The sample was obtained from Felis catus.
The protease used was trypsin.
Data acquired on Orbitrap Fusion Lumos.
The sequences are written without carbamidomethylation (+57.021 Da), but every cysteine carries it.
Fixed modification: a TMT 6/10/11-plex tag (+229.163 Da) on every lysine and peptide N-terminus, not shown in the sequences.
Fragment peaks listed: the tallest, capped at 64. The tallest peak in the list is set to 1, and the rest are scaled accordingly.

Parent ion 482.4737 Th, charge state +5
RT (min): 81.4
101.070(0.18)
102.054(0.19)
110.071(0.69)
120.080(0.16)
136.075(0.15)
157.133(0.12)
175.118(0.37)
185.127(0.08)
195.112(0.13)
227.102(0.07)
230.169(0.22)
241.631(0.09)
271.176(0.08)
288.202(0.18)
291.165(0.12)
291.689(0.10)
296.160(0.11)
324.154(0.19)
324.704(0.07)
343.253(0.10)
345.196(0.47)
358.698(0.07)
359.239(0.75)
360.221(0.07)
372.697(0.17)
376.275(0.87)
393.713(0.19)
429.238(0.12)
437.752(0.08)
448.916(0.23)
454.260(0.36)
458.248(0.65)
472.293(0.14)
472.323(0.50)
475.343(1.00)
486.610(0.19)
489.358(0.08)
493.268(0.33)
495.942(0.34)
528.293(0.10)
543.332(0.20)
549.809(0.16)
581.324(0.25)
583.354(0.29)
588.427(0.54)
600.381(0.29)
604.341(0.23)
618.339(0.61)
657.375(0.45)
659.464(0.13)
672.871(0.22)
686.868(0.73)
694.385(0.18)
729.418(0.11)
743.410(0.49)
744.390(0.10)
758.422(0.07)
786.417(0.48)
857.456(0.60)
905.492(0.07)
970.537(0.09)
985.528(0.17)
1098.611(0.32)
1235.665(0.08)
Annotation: imm. Q 101.070 | imm. E 102.054 | imm. H 110.071 | imm. Y 136.075 | int LA-CO 157.133 | y1 175.118 | int LA 185.127 | int PP 195.112 | int PE 227.102 | whole tag 230.169 | b2^2+ 241.631 | y2-NH3 271.176 | y2 288.202 | b3^2+ 291.165 | int PPE 324.154 | b1 345.196 | y3 359.239 | b4^2+ 372.697 | b5^2+ 429.238 | a2 454.260 | b9^3+ 458.248 | y4 472.323 | b6^2+ 493.268 | b10^3+ 495.942 | b11^3+ 528.293 | b7^2+ 549.809 | b3 581.324 | y5-NH3 583.354 | y5 600.381 | b8^2+ 618.339 | b9^2+ 686.868 | y6 729.418 | b10^2+ 743.410 | b4 744.390 | b6 985.528 | b7 1098.611 | b8 1235.665
Likeliest peptide: DHVYLQLHHLPPEQLAIR
Match confidence: 99%
PTMs: only the fixed ones | Precursor mass error: -0.3 ppm | Bond coverage: 17 of 17 | Measured neutral mass: 2407.332 Da | Residues whose order the peaks leave open: none